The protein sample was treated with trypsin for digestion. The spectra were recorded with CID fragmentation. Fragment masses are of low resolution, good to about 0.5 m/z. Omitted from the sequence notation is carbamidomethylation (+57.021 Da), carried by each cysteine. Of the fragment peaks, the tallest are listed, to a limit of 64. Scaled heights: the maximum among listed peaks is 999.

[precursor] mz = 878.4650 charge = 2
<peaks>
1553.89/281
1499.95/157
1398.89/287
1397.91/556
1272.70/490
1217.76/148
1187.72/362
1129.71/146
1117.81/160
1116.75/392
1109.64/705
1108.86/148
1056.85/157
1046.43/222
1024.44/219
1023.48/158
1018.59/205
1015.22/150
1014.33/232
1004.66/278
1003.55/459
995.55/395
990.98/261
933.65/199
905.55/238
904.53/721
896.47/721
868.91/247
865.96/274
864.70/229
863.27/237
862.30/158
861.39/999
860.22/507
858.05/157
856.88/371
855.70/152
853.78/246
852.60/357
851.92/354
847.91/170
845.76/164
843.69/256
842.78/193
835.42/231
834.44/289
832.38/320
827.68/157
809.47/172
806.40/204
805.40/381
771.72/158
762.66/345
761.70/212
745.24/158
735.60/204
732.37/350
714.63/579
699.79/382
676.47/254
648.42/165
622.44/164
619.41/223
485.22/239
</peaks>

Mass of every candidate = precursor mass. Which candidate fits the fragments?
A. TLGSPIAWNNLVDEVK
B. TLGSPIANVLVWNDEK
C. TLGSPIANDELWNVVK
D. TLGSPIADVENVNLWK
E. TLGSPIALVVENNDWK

Result: E, TLGSPIALVVENNDWK. b and y ions matched in the spectrum: 6 for A, 7 for B, 6 for C, 6 for D and 11 for E.

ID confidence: very high
Marked peaks: 676.47: y(5), 805.40: y(6), 904.53: y(7), 1003.55: y(8), 1116.75: y(9), 1187.72: y(10), 1397.91: y(12), 699.79: y(12)++, 771.72: y(14)++, 852.60: b(9), 622.44: b(7)-H2O, 735.60: b(8)-H2O, 933.65: b(10)-H2O, 806.40: y(6) isotope, 853.78: b(9) isotope, 905.55: y(7) isotope, 1004.66: y(8) isotope, 1117.81: y(9) isotope, 1398.89: y(12) isotope